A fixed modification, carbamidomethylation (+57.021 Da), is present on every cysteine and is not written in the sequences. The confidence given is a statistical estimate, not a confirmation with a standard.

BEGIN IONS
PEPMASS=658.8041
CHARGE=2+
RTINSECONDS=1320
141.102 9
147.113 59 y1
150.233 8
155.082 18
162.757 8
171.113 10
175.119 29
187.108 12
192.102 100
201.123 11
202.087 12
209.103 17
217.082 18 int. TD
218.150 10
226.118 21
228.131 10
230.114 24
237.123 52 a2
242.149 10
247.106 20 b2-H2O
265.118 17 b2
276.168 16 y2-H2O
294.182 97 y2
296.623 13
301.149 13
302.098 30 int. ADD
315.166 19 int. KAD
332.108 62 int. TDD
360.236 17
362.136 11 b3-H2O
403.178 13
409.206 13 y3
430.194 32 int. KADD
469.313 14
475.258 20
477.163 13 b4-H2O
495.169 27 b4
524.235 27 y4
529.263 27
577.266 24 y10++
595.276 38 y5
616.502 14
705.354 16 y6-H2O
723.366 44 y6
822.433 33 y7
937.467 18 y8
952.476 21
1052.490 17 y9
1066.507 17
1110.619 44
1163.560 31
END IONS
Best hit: YTDDVKADDFK
Certainty: confident
Other candidates: nothing close
Elemental formula: C58H85N13O22
Mass error: +0.3 ppm
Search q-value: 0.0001
Source protein: Vacuolar import and degradation protein 27 (MMYC01_207714, A0A175VVL8)
Residues: 739-749
Species: Madurella mycetomatis
Precursor neutral mass: 1315.594 Da
Order not shown by the fragments: none

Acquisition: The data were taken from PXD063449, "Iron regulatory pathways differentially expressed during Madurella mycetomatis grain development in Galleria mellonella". The analysed material came from Madurella mycetomatis. Sample details: strain: MM55; material: mycelia; treatment: iron limitation; time: 7 days; medium: iron-deplete yeast nitrogen base with glucose and glutamine, pH 6.5; extract: SDS lysate, FASP tryptic digest. enzyme=trypsin. Note that the data were acquired on Q Exactive with HCD fragmentation.